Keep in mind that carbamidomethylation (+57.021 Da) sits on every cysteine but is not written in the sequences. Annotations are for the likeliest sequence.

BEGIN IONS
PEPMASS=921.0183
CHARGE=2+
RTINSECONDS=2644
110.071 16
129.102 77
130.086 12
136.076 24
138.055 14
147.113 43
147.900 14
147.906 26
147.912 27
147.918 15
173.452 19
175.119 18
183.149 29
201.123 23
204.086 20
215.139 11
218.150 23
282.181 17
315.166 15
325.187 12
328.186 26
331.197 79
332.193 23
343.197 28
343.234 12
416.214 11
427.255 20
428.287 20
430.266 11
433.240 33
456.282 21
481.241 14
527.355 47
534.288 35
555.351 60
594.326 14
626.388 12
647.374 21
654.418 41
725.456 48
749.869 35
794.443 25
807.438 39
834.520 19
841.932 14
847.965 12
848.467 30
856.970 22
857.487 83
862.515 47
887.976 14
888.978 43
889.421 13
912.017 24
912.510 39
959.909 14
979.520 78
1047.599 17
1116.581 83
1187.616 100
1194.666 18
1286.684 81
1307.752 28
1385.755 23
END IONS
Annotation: 110.071 (H immonium) | 129.102 (y1-H2O) | 130.086 (y1-NH3) | 147.113 (y1) | 201.123 (y2-NH3) | 215.139 (int LT) | 218.150 (y2) | 315.166 (y3-NH3) | 325.187 (b3-H2O) | 328.186 (int VDL) | 332.193 (y3) | 343.197 (b3) | 416.214 (y4-NH3) | 427.255 (int VDLV) | 428.287 (a4) | 433.240 (y4) | 456.282 (b4) | 527.355 (a5) | 534.288 (y5) | 555.351 (b5) | 647.374 (y6) | 654.418 (b6) | 725.456 (b7) | 794.443 (y7) | 807.438 (y15^2) | 834.520 (a8) | 847.965 (b16^2) | 856.970 (y16^2) | 862.515 (b8) | 912.017 (parent-H2O^2) | 912.510 (parent-NH3^2) | 979.520 (y9) | 1047.599 (b10) | 1116.581 (y10) | 1187.616 (y11) | 1194.666 (b11) | 1286.684 (y12) | 1307.752 (b12) | 1385.755 (y13)
Shortlist:
1. KVDLVVAHGQFLTTNAK [99%]
Share of listed intensity explained: 68%; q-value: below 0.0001; Measured neutral mass: 1840.022 Da

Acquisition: The study's record names Sulfurospirillum multivorans and Sulfurospirillum cavolei NBRC 109482. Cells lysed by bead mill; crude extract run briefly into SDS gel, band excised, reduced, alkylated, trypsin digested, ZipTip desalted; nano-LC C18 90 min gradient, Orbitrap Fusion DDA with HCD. Sample conditions: material: cells; extract: crude extract, short SDS gel cleanup. Digestion: trypsin. The peptide ions were fragmented by HCD; the mass spectrometer was Orbitrap Fusion.